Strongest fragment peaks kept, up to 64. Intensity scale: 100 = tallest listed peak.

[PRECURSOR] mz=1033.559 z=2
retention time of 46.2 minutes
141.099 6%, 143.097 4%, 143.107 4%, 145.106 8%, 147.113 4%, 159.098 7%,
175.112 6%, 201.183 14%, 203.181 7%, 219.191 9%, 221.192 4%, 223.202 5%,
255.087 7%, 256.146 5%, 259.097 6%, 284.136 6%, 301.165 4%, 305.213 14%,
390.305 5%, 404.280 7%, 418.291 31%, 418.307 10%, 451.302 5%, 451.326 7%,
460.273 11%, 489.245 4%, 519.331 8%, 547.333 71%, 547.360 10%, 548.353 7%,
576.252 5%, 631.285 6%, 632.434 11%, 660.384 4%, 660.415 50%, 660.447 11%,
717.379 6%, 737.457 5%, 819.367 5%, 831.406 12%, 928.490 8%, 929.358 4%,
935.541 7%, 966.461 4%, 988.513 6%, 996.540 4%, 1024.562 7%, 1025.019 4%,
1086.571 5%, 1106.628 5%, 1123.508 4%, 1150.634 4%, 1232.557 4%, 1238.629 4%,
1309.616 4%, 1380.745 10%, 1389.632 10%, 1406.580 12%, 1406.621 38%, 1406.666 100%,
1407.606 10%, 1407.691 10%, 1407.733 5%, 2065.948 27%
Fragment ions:
m/z 460.273: y3
m/z 717.379: y5
m/z 831.406: y6
m/z 1123.508: y8
m/z 1309.616: y9
m/z 1406.666: y10
m/z 418.291: b1
m/z 547.333: b2
m/z 660.415: b3
m/z 1106.628: b6
m/z 1389.632: y10-NH3
m/z 390.305: a1
m/z 632.434: a3
m/z 1025.019: prec-NH3 2+
m/z 305.213: tag ion
What it could be:
  [iTRAQ8plex]-LEIPWYENQEWVR: 99%
Modified residues: an iTRAQ 8-plex tag on the N-terminus
Elemental formula: C90[13C]7H140N23[15N]O26
Calculated mass: 2065.0576 Da
Share of listed intensity explained: 48%
Backbone bonds with an ion: 9 of 12
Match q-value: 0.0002
Measured neutral mass: 2065.103 Da

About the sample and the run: Organism of origin: Arachis hypogaea. Conditions of this sample: run type: fraction series; material: shell; extract: high-pH reversed-phase peptide fraction; itraq channels: mixed treatment conditions. The protease used was trypsin. Tandem mass spectra were obtained on TripleTOF 5600.